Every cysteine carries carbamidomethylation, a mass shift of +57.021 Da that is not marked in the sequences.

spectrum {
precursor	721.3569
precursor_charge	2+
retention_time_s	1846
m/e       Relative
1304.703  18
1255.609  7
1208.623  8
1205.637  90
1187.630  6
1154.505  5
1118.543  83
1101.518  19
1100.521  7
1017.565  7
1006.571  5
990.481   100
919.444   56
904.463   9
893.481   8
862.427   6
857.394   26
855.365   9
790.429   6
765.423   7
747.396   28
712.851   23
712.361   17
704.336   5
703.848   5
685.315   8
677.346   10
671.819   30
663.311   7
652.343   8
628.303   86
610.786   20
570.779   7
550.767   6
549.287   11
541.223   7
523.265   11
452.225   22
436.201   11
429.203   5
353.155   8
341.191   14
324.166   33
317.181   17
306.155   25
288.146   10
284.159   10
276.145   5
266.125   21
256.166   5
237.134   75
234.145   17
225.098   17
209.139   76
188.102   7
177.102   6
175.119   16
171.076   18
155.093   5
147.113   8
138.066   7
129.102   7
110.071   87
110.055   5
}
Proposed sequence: VSHQAGDCWLIR, 0.99
Modifications: only the fixed ones | Formula: C62H96N20O18S | Calculated mass: 1440.6932 Da | Precursor error: +4.2 ppm | Share of listed intensity explained: 52% | Bonds covered: 9 of 11 | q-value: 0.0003 | Taxon: Rattus norvegicus
Assignments:
| m/z | ion |
|---|---|
| 990.481 | y8 |
| 110.071 | imm(H) |
| 628.303 | y10^2 |
| 1118.543 | y9 |
| 919.444 | y7 |
| 324.166 | b3 |
| 671.819 | y11^2 |
| 747.396 | y5 |
| 306.155 | b3-H2O |
| 452.225 | b4 |
| 266.125 | int. HQ |
| 1101.518 | y9-NH3 |
| 225.098 | int. SH |
| 175.119 | y1 |
| 523.265 | b5 |
| 353.155 | int. SHQ |
| 1100.521 | y9-H2O |
| 1255.609 | y10 |
| 663.311 | y11-NH3^2 |
| 550.767 | y9-H2O^2 |
| 862.427 | y6 |
| 1154.505 | b10 |
Likely co-fragmented peptide: HVSTLNIQLSDSK (2+, m/z 721.39): y1 147.113, y2 234.145, b2 237.134, y4 436.201, y5 549.287, b6 652.343, y6 677.346, b7 765.423, y7 790.429, b8 893.481, b9 1006.571, y11 1205.637, b11 1208.623, y12 1304.703

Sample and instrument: Biological source: Rattus norvegicus. Conditions of this sample: material: decellularized polycaprolactone fiber reinforced biotube. Digestion enzyme: trypsin. Fragmentation by HCD; spectra measured on Orbitrap Fusion.